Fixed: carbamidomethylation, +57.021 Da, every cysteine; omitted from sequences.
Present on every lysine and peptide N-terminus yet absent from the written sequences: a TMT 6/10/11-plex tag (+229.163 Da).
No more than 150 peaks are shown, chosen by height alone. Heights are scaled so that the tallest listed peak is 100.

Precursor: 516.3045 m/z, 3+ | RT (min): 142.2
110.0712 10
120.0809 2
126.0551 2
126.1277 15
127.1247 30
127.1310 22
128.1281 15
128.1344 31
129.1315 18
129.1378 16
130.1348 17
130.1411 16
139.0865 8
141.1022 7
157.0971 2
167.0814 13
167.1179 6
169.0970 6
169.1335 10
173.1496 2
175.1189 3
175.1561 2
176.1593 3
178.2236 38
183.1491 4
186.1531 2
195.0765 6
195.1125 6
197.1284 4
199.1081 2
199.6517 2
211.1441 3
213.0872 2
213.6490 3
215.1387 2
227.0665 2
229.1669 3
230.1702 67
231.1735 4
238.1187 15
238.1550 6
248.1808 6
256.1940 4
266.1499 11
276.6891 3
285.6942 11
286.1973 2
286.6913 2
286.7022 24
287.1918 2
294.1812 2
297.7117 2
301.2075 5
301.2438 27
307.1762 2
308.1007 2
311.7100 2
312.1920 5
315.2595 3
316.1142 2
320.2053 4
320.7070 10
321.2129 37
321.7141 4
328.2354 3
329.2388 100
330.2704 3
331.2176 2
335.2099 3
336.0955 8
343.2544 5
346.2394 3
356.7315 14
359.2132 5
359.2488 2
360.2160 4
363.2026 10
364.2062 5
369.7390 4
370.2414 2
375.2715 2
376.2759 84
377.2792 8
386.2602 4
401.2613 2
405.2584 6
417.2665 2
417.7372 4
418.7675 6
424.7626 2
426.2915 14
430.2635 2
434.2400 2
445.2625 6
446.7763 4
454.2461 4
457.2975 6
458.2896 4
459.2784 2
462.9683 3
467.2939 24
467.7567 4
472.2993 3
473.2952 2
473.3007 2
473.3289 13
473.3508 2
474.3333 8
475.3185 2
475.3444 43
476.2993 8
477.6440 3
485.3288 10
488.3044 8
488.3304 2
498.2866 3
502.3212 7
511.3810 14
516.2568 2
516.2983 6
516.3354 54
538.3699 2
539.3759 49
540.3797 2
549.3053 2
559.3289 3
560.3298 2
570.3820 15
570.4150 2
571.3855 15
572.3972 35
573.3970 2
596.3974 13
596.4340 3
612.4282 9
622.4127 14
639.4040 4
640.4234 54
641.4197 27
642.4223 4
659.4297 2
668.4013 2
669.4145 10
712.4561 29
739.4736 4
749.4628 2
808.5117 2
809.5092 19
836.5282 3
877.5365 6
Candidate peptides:
1) VPITPAS(+79.97)PVK (confidence 0.99)
Molecular formula: C63[13C]8H122N13[15N]2O20P; Error: -1.3 ppm; Share of listed intensity explained: 61%; Backbone bonds with an ion: 8 of 9; Organism: Mus musculus; Order not fixed by the main ion series: P5-A6
Fragment matches: y1 at 376.2759, y2 at 475.3444, y3 at 572.3972, y3^2 at 286.7022, y6^2 at 454.2461, b1 at 329.2388, b2 at 426.2915, b3 at 539.3759, b4 at 640.4234, b6 at 808.5117, y1-NH3 at 359.2488, y4-H3PO4^2 at 321.2129, y5-H3PO4 at 712.4561, y5-H3PO4^2 at 356.7315, y6-H3PO4 at 809.5092, y6-H3PO4^2 at 405.2584, b4-H2O at 622.4127, b7-H3PO4 at 877.5365, a1 at 301.2438, a3 at 511.3810, a4 at 612.4282, int. PA-CO at 141.1022, int. PA at 169.0970, int. PV-CO at 169.1335, int. PI-CO at 183.1491, int. PV at 197.1284, int. TP at 199.1081, int. PI at 211.1441, int. IT at 215.1387, int. PIT-H2O at 294.1812, int. PIT at 312.1920, int. PAS(+79.97) at 336.0955, cleaved tag at 230.1702, tag reporter at 126.1277, tag reporter at 127.1247, tag reporter at 127.1310, tag reporter at 128.1281, tag reporter at 128.1344, tag reporter at 129.1315, tag reporter at 129.1378, tag reporter at 130.1348, tag reporter at 130.1411, cleaved tag 13C at 231.1735, y4-H3PO4^2 13C at 321.7141, y1 13C at 377.2792, b3 13C at 540.3797, y3 13C at 573.3970

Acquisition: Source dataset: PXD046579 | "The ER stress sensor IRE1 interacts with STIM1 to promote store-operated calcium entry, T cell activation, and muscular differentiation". Species of origin: Mus musculus. Experimental condition: strain: mouse embryonic fibroblasts; material: cells; medium: 25 mM glucose medium; extract: Fe-NTA phosphopeptide enrichment; mixed genotypes: IRE1 knockout and IRE1 knockout with IRE1-HA re-expression. Digestion protease: trypsin. The fragmentation method was HCD, and the measurements were made on Orbitrap Fusion Lumos.